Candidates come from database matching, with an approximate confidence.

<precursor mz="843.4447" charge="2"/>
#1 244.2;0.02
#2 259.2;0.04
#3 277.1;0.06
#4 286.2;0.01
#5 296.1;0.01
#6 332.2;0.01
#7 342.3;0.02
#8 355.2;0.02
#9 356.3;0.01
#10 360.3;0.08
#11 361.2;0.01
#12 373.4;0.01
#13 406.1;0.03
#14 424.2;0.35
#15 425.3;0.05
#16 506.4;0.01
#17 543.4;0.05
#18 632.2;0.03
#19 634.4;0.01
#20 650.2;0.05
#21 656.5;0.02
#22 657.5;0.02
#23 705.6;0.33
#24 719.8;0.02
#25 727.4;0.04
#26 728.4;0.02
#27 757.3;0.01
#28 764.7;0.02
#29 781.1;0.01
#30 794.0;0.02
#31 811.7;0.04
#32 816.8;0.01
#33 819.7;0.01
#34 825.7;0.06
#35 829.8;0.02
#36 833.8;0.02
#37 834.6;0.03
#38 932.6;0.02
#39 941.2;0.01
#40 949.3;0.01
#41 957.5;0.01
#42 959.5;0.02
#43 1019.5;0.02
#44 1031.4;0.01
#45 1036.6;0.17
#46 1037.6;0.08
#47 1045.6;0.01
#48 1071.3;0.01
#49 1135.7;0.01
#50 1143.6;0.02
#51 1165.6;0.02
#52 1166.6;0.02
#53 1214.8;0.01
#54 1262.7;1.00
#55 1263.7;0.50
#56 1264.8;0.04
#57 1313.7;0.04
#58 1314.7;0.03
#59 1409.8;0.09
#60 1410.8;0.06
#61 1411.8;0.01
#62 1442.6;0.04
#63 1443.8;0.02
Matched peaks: y5 (543.4), y6 (656.5), y7 (727.4), y10 (1036.6), y11 (1165.6), y12 (1262.7), y13 (1409.8), y13^2 (705.6), b2 (277.1), b3 (424.2), b5 (650.2), b8 (959.5), b10 (1143.6), b12 (1313.7), b13 (1442.6), y10-NH3 (1019.5), b2-H2O (259.2), b3-H2O (406.1), b5-H2O (632.2), prec-H2O^2 (834.6), b3 M+1 (425.3), y10 M+1 (1037.6), y11 M+1 (1166.6), y12 M+1 (1263.7), b12 M+1 (1314.7), y13 M+1 (1410.8), b13 M+1 (1443.8)
Putative IDs:
1. M[+15.9949]EFPEPVIALAVEPK: confident
Modifications: oxidation on M1 | Calculated mass: 1684.8746 Da | Error: +0.1 ppm | Share of listed intensity explained: 82% | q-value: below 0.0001 | Measured neutral mass: 1684.875 Da | Residues the ladder does not order: M1-E2, P6-I8, A11-V12, P14-K15

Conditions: Digested with trypsin. Fragment m/z values are accurate only to about 0.5.